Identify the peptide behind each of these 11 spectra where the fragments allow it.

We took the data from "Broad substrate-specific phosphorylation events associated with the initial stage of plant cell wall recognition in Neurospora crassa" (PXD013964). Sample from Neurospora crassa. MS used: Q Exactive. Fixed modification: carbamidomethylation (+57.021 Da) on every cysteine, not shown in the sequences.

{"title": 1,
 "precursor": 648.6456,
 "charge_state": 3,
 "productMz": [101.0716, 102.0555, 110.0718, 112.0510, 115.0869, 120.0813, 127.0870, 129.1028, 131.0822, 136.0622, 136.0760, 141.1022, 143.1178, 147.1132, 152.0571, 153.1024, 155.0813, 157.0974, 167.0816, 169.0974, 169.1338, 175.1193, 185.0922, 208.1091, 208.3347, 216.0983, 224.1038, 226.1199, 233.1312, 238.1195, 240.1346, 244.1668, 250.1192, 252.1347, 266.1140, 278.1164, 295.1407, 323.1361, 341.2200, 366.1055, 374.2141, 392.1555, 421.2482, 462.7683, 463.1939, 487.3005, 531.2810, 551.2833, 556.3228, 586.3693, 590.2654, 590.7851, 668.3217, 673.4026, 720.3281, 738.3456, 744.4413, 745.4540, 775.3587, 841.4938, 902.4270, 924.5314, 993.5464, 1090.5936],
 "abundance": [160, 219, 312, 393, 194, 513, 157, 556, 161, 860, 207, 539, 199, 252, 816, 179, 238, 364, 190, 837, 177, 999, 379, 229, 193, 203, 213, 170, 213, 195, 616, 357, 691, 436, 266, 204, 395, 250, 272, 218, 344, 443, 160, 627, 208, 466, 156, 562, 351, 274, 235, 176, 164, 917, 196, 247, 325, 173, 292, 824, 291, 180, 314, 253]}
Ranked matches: unknown

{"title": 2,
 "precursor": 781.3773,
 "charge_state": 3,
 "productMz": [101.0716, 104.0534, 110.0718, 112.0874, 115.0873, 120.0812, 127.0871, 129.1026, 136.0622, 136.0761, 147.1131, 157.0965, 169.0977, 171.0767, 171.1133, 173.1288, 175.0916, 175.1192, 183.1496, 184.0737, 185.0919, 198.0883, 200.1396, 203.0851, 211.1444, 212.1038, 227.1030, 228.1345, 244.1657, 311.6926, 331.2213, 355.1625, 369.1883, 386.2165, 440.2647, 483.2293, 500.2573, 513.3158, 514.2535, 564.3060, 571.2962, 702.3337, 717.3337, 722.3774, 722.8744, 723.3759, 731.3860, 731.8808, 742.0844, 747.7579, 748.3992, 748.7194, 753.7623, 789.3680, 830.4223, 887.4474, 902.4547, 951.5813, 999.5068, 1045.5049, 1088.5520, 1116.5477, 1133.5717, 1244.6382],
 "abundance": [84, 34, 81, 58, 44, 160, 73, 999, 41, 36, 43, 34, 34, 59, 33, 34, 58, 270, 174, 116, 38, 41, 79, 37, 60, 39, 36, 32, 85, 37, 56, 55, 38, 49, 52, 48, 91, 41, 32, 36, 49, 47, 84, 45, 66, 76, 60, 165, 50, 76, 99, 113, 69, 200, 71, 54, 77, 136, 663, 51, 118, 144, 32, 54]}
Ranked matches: no reliable match

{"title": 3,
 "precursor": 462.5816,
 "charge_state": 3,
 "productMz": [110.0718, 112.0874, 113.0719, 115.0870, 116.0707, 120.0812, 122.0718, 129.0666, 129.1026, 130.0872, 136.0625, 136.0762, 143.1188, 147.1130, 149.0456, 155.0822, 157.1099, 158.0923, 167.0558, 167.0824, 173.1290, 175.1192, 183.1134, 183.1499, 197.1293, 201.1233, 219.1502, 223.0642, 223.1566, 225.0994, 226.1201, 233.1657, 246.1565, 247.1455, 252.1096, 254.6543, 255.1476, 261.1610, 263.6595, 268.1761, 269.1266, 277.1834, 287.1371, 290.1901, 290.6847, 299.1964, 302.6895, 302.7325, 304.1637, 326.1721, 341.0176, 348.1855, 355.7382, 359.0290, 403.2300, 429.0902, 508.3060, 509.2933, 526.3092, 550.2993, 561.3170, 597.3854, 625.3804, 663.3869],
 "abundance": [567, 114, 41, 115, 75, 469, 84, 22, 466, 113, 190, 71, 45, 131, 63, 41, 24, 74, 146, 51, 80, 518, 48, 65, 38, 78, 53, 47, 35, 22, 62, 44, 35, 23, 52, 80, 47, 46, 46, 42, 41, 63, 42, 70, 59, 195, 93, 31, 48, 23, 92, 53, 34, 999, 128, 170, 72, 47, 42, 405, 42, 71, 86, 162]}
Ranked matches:
* KRAST[Phospho]VIFVER 50%
* KRAS[Phospho]TVIFVER 45%
These differ only in where the modification sits.
Interpreted peaks (first sequence): 112.0874 -> R-NH3 immonium, 120.0812 -> F immonium, 157.1099 -> y1-H2O, 158.0923 -> y1-NH3, 175.1192 -> y1, 263.6595 -> b5-H3PO4²⁺, 268.1761 -> b2-NH3, 287.1371 -> y2-NH3, 304.1637 -> y2, 403.2300 -> y3, 526.3092 -> b5-H3PO4, 550.2993 -> y4, 625.3804 -> b6-H3PO4, 663.3869 -> y5

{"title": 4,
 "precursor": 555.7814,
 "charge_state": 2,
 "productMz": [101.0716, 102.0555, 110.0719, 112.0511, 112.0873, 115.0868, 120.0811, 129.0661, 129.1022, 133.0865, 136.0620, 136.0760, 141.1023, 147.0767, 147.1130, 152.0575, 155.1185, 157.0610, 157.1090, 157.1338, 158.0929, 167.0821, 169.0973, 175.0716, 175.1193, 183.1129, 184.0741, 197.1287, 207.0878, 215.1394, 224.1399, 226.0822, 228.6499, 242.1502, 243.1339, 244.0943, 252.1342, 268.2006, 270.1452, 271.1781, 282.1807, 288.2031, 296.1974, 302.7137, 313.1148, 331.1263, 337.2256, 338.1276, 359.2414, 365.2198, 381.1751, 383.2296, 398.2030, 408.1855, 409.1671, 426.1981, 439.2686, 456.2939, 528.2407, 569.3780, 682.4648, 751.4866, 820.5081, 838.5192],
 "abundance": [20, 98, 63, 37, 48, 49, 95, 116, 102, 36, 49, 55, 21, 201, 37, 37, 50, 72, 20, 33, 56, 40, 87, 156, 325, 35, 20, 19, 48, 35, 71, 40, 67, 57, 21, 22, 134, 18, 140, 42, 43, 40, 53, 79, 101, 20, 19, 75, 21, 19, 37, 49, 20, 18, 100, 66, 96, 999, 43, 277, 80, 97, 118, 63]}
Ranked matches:
* SSSS[Phospho]LLPALR 80%
* SSS[Phospho]SLLPALR 15%
These differ only in where the modification sits.
Interpreted peaks (first sequence): 112.0873 -> R-NH3 immonium, 141.1023 -> internal-PA-CO, 147.0767 -> a2, 157.0610 -> b2-H2O, 157.1090 -> y1-H2O, 158.0929 -> y1-NH3, 169.0973 -> internal-PA, 175.0716 -> b2, 175.1193 -> y1, 244.0943 -> b3-H2O, 271.1781 -> y2-NH3, 282.1807 -> internal-LPA, 288.2031 -> y2, 331.1263 -> b4-H3PO4, 359.2414 -> y3, 439.2686 -> y4-NH3, 456.2939 -> y4, 569.3780 -> y5, 682.4648 -> y6, 751.4866 -> y7-H3PO4, 838.5192 -> y8-H3PO4

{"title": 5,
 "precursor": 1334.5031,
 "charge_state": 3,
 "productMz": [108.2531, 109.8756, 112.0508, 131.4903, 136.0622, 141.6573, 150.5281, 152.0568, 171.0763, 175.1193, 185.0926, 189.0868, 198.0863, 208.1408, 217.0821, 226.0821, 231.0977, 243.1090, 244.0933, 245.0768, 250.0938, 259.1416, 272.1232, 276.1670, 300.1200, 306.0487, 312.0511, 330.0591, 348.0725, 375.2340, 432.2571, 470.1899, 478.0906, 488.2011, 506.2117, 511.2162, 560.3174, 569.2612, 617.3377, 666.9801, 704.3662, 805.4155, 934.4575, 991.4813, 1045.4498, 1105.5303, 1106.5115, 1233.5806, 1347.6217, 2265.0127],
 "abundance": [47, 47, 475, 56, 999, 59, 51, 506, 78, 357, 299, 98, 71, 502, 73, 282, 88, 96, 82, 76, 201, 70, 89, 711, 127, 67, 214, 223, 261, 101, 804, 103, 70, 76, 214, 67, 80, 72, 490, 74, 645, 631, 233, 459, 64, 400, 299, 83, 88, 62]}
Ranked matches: no confident match

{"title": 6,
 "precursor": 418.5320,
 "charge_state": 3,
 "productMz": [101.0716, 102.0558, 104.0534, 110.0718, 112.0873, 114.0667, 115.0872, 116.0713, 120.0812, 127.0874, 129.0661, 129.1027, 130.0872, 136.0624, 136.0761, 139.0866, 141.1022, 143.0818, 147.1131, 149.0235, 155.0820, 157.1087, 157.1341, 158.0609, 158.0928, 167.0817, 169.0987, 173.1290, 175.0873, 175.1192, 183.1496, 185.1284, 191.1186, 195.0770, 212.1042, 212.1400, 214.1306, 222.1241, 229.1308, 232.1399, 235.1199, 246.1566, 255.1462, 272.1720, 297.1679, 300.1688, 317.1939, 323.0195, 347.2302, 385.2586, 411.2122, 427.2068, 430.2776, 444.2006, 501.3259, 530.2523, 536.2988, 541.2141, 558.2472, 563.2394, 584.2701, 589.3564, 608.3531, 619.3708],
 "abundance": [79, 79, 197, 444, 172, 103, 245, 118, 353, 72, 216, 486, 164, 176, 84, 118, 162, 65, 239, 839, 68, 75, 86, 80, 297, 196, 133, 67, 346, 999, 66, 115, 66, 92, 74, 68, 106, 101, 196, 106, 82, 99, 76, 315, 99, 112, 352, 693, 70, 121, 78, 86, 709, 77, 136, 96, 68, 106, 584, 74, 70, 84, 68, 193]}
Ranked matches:
* MSRS[Phospho]NPALAAR 65%
* MS[Phospho]RSNPALAAR 30%
These differ only in where the modification sits.
Interpreted peaks (first sequence): 104.0534 -> M immonium, 112.0873 -> R-NH3 immonium, 157.1087 -> y1-H2O, 158.0928 -> y1-NH3, 175.1192 -> y1, 229.1308 -> y2-NH3, 246.1566 -> y2, 300.1688 -> y3-NH3, 317.1939 -> y3, 430.2776 -> y4, 444.2006 -> b4-H3PO4, 558.2472 -> b5-H3PO4

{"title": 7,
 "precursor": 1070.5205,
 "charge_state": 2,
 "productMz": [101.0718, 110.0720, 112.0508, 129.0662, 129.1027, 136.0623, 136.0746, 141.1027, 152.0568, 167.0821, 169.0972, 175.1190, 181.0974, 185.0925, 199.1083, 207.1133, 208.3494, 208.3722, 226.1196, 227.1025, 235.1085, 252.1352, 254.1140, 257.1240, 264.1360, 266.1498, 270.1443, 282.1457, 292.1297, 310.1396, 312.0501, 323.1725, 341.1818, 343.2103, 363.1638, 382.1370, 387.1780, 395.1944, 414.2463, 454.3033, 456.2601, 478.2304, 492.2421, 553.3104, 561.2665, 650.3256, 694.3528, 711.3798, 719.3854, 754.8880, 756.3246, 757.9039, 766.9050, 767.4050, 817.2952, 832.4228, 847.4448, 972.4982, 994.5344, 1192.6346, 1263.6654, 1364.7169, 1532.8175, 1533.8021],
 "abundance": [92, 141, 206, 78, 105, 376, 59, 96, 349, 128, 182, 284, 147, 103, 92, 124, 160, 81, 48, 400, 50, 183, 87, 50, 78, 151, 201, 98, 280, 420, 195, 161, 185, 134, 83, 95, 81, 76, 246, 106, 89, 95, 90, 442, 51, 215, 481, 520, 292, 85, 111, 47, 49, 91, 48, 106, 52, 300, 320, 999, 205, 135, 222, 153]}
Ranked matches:
* VTT[Phospho]PEPATAPTPSVPAEAPAR 70%
* VT[Phospho]TPEPATAPTPSVPAEAPAR 30%
These differ only in where the modification sits.
Interpreted peaks (first sequence): 175.1190 -> y1, 252.1352 -> internal-PAT-H2O, 270.1443 -> internal-PAT, 341.1818 -> internal-PATA, 343.2103 -> y3, 382.1370 -> b3, 395.1944 -> internal-PEPA, 414.2463 -> y4, 694.3528 -> y7-NH3, 711.3798 -> y7, 757.9039 -> y16-H2O²⁺, 766.9050 -> y16²⁺, 767.4050 -> y16²⁺ M+1, 994.5344 -> y10, 1192.6346 -> y12, 1263.6654 -> y13, 1364.7169 -> y14, 1532.8175 -> y16, 1533.8021 -> y16 M+1

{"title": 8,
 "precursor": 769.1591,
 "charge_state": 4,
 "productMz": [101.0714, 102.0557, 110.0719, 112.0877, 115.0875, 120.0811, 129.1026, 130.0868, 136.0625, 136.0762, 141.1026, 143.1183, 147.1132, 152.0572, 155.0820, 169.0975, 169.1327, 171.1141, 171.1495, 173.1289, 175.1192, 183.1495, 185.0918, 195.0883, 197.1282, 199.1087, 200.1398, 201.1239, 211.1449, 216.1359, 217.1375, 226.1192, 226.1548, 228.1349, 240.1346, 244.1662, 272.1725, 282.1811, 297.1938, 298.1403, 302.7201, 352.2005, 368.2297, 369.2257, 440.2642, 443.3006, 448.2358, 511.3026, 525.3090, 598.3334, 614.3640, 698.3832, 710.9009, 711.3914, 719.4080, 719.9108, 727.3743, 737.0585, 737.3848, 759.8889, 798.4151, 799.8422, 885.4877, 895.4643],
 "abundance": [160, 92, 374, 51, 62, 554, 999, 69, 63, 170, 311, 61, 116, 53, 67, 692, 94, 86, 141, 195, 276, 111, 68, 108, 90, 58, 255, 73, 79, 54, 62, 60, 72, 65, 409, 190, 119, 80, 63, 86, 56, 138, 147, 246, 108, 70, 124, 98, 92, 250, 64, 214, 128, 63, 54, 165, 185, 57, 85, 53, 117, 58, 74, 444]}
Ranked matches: not identified

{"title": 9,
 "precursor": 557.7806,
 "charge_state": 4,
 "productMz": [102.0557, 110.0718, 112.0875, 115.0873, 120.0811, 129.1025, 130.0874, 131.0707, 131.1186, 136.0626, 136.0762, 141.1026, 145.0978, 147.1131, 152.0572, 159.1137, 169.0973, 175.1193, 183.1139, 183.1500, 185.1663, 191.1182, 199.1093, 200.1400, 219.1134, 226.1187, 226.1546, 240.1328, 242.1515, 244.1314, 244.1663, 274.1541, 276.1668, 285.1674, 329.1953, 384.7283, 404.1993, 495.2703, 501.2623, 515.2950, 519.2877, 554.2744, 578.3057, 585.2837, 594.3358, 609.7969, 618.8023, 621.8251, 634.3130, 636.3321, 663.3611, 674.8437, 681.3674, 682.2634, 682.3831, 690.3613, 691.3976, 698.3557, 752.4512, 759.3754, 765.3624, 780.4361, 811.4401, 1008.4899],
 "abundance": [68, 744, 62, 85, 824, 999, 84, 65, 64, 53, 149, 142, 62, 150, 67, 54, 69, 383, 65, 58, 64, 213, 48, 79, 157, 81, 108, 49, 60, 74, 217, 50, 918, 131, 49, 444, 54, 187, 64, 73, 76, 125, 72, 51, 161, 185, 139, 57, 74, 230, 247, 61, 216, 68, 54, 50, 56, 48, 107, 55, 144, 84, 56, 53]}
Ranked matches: no confident match

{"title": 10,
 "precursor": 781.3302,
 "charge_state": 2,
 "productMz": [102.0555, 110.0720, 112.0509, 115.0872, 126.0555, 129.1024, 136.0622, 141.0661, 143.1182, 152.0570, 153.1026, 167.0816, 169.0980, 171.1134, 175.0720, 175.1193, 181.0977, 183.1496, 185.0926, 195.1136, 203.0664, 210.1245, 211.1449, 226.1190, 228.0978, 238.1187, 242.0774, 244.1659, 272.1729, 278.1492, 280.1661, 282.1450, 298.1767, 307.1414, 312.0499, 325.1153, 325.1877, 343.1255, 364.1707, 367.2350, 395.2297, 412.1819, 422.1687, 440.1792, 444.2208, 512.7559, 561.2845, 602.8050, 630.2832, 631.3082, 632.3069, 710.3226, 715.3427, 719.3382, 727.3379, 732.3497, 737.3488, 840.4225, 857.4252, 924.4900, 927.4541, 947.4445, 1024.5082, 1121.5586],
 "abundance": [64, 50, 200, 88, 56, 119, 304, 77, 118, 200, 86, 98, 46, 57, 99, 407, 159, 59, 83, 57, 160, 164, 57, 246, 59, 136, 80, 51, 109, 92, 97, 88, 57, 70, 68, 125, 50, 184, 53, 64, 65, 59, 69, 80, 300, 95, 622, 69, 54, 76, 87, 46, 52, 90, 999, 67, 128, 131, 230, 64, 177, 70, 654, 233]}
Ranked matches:
* DSGT[Phospho]PPSLPGEGPDR 98%
Intensity explained: 60% | Backbone bonds with an ion: 9 of 14 | Order taken from the database: D1-S2, G3-T4, G10-E11, G12-D14
Interpreted peaks: 102.0555 -> E immonium, 167.0816 -> internal-PS-H2O, 175.0720 -> a2, 175.1193 -> y1, 183.1496 -> internal-LP-CO, 185.0926 -> internal-PS, 195.1136 -> internal-PP, 203.0664 -> b2, 211.1449 -> internal-LP, 242.0774 -> b3-H2O, 280.1661 -> internal-PSL-H2O, 282.1450 -> internal-PPS, 298.1767 -> internal-PSL, 343.1255 -> b4-H3PO4, 364.1707 -> y7²⁺, 395.2297 -> internal-PPSL, 440.1792 -> b5-H3PO4, 444.2208 -> y4, 512.7559 -> y10²⁺, 561.2845 -> y11²⁺, 602.8050 -> y12-H3PO4²⁺, 630.2832 -> y6, 631.3082 -> y13-H3PO4²⁺, 727.3379 -> y7, 732.3497 -> p-H3PO4²⁺, 737.3488 -> b8-H3PO4, 840.4225 -> y8, 927.4541 -> y9, 1024.5082 -> y10, 1121.5586 -> y11

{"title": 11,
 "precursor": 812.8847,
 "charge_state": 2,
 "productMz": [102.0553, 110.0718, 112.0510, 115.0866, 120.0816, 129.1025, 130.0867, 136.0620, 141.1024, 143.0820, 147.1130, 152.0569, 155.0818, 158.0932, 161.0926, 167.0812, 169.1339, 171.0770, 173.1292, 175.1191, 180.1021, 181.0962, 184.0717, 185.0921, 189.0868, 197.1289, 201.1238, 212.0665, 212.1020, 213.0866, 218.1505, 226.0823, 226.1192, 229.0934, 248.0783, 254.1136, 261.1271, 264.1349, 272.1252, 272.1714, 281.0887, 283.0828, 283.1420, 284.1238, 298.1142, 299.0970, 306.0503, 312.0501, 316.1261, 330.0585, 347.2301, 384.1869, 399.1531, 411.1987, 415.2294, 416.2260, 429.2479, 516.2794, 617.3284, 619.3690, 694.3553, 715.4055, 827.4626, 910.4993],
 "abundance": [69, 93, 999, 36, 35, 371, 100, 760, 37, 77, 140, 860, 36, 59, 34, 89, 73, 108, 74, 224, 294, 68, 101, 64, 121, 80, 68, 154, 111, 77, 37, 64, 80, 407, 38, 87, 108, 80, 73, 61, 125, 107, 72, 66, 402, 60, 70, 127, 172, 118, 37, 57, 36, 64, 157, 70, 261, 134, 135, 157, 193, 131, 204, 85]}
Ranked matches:
* NNSISTT[Phospho]PITSPNAK 80%
* NNSIS[Phospho]TTPITSPNAK 10%
These differ only in where the modification sits.
Interpreted peaks (first sequence): 129.1025 -> y1-H2O, 130.0867 -> y1-NH3, 147.1130 -> y1, 201.1238 -> y2-NH3, 212.0665 -> b2-NH3, 218.1505 -> y2, 229.0934 -> b2, 283.1420 -> internal-PNA, 298.1142 -> b3-H2O, 299.0970 -> b3-NH3, 316.1261 -> b3, 411.1987 -> b4-H2O, 429.2479 -> y4, 516.2794 -> y5, 617.3284 -> y6, 827.4626 -> y8